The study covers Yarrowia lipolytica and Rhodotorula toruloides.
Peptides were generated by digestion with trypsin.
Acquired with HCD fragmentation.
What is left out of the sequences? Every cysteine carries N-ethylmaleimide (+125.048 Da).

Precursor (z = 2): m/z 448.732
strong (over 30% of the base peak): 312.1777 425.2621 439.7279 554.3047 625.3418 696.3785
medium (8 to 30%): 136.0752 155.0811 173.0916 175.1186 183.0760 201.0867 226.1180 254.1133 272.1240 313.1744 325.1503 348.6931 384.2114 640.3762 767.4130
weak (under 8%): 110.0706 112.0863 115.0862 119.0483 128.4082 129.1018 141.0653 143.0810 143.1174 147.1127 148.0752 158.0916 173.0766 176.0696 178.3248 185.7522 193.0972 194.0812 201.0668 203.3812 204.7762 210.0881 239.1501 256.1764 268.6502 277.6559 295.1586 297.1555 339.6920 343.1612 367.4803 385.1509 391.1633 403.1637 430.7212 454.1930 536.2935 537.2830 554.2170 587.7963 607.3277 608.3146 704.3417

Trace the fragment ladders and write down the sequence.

Precursor m/z = 448.732, charge = 2+, neutral mass = 895.449 Da.

y series from the C-terminal end, starting value H2O + H+ (19.018):
y1 175.1186: +156.1008 = R
y2 312.1777: +137.0591 = H
y3 425.2621: +113.0844 = L/I
y4 554.3047: +129.0426 = E
y5 625.3418: +71.0371 = A
y6 696.3785: +71.0367 = A
y7 767.4130: +71.0345 = A
The last y ion falls 129.04 short of MH+, which corresponds to E

Here is the b series, read from the N-terminus and starting from a proton (1.007):
b2 201.0867: +200.0794 = a gap, perhaps A + E
b3 272.1240: +71.0373 = A
b4 343.1612: +71.0372 = A

Matched to EAAAELHR, 895.451 Da calc. Caveat: nothing in these steps tells L from I.

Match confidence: firm, 99%
Peak annotations: {"110.0706": "Imm-H", "112.0863": "Imm-R-NH3", "115.0862": "int AA-CO", "143.0810": "int AA", "158.0916": "y1-NH3+", "173.0916": "a2+", "175.1186": "y1+", "183.0760": "b2-H2O+", "201.0867": "b2+", "254.1133": "b3-H2O+", "268.6502": "y4-H2O++", "272.1240": "b3+", "277.6559": "y4++", "312.1777": "y2+", "313.1744": "y5++", "325.1503": "b4-H2O+", "343.1612": "b4+", "348.6931": "y6++", "384.2114": "y7++", "425.2621": "y3+", "439.7279": "precursor-H2O++", "454.1930": "b5-H2O+", "536.2935": "y4-H2O+", "537.2830": "y4-NH3+", "554.3047": "y4+", "607.3277": "y5-H2O+", "608.3146": "y5-NH3+", "625.3418": "y5+", "696.3785": "y6+", "704.3417": "b7-H2O+", "767.4130": "y7+"}